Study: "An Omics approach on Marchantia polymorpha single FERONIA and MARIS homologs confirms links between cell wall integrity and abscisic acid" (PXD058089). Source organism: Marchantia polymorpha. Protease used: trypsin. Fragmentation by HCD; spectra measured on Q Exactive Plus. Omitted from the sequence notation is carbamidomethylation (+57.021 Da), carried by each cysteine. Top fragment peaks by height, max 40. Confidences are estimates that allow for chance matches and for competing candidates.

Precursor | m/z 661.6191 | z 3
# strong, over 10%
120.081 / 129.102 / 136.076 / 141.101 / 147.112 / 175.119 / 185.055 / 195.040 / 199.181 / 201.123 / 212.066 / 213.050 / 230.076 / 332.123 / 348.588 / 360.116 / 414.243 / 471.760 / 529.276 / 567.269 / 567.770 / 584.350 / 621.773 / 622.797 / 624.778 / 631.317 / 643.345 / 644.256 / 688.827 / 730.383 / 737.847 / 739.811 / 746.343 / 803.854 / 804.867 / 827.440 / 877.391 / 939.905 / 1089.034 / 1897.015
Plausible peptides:
#1 DNFDDDGFDDSRPRPSK | near certain, 99%
PTMs: none
Molecular formula: C82H119N25O33
Monoisotopic mass: 1981.8402 Da
Precursor error: -2.4 ppm
Backbone bonds with an ion: 10 of 16
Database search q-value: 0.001
Interpreted peaks: 120.081 [immonium F], 129.102 [y1-18], 147.112 [y1], 212.066 [b2-18], 213.050 [b2-17], 230.076 [b2], 360.116 [b3-17], 414.243 [y7^2], 471.760 [y8^2], 529.276 [y9^2], 584.350 [y5], 622.797 [y11-17^2], 631.317 [y11^2], 688.827 [y12^2], 746.343 [y13^2], 803.854 [y14^2], 877.391 [y15^2]